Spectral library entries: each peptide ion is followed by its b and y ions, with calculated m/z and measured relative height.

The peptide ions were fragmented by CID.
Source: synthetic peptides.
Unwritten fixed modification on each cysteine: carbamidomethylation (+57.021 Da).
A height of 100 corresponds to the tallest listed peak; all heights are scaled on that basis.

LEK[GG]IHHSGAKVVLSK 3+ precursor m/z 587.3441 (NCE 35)
[234.145, 10] y2;[243.134, 13] b2;[299.682, 4] b4^2+;[337.234, 2] y6^2+
[347.229, 12] y3;[368.211, 2] b5^2+;[372.753, 5] y7^2+;[401.263, 5] y8^2+
[436.741, 9] b6^2+;[444.779, 13] y9^2+;[446.297, 6] y4;[480.257, 10] b7^2+
[485.272, 20] b3;[513.309, 34] y10^2+;[545.366, 21] y5;[581.838, 72] y11^2+
[598.356, 7] b4;[608.333, 9] b10^2+;[638.380, 29] y12^2+;[657.867, 7] b11^2+
[673.461, 8] y6;[707.402, 24] b12^2+;[735.415, 13] b5;[744.498, 6] y7
[759.449, 100] y13^2+;[763.944, 49] b13^2+;[801.519, 12] y8;[807.460, 45] b14^2+
[823.970, 26] y14^2+;[872.474, 6] b6;[888.551, 15] y9;[959.506, 1] b7
[1016.527, 1] b8;[1025.610, 4] y10;[1087.564, 1] b9

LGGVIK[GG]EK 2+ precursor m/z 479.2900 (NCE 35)
[147.113, 3] y1;[171.113, 7] b2;[228.134, 13] b3;[276.155, 9] y2
[316.192, 4] y4^2+;[327.203, 29] b4;[341.716, 2] b6^2+;[365.727, 12] y5^2+
[394.237, 18] y6^2+;[406.237, 2] b7^2+;[422.748, 46] y7^2+;[440.287, 25] b5
[518.293, 45] y3;[631.377, 100] y4;[682.425, 14] b6;[730.446, 7] y5
[787.467, 22] y6;[811.467, 9] b7;[844.489, 21] y7

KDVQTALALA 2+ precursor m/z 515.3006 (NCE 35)
[203.139, 5] y2;[274.176, 4] y3;[343.198, 1] b3;[387.260, 3] y4
[414.235, 19] b8^2+;[458.297, 2] y5;[471.256, 100] b4;[559.345, 3] y6
[572.304, 2] b5;[643.341, 3] b6;[756.425, 11] b7;[827.462, 29] b8
[901.499, 5] y9;[940.546, 2] b9

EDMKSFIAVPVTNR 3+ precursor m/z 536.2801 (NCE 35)
[293.669, 73] y5^2+;[343.203, 7] y6^2+;[390.210, 8] y3;[426.202, 2] b7^2+
[461.721, 13] b8^2+;[489.278, 6] y4;[504.212, 3] b4;[511.255, 75] b9^2+
[559.781, 2] b10^2+;[586.331, 100] y5;[609.315, 1] b11^2+;[685.399, 2] y6
[851.397, 1] b7;[922.434, 14] b8;[1021.502, 20] b9

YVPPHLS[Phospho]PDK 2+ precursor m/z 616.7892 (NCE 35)
[262.140, 4] y2;[263.139, 6] b2;[359.193, 2] y3;[360.192, 1] b3
[388.671, 2] y6^2+;[437.197, 25] y7^2+;[437.697, 1] b7^2+;[485.723, 100] y8^2+
[535.258, 1] y9^2+;[543.736, 1] b9^2+;[594.303, 3] b5;[776.334, 1] y6
[873.387, 3] y7;[874.386, 1] b7;[970.439, 21] y8;[971.439, 8] b8

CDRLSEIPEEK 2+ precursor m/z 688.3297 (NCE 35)
[276.065, 17] b2;[405.198, 2] y3;[432.166, 2] b3;[437.708, 1] b7^2+
[486.234, 4] b8^2+;[502.251, 68] y4;[545.250, 2] b4;[550.801, 26] y9^2+
[608.314, 1] y10^2+;[615.335, 23] y5;[632.282, 3] b5;[744.377, 3] y6
[761.325, 43] b6;[831.409, 3] y7;[874.409, 100] b7;[944.494, 3] y8
[971.461, 2] b8;[1100.504, 41] b9;[1229.547, 16] b10

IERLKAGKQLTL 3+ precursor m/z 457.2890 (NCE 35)
[132.102, 4] y1;[233.150, 13] y2;[243.134, 5] b2;[320.711, 12] b5^2+
[356.229, 16] b6^2+;[365.727, 6] y7^2+;[384.740, 5] b7^2+;[399.235, 14] b3
[429.774, 4] y8^2+;[448.787, 12] b8^2+;[474.292, 1] y4;[512.319, 16] b4
[564.367, 11] y10^2+;[569.359, 55] b10^2+;[602.387, 10] y5;[619.883, 100] b11^2+
[628.888, 87] y11^2+;[640.414, 22] b5;[659.409, 13] y6;[711.451, 2] b6
[730.446, 17] y7

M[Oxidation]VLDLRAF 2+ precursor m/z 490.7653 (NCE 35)
[166.086, 5] y1;[237.123, 5] y2;[247.111, 33] b2;[360.195, 35] b3
[367.713, 3] y6^2+;[372.707, 5] b6^2+;[393.224, 15] y3;[408.226, 16] b7^2+
[475.222, 25] b4;[506.309, 29] y4;[588.306, 4] b5;[621.336, 54] y5
[734.420, 100] y6;[744.407, 8] b6;[815.444, 4] b7;[833.488, 4] y7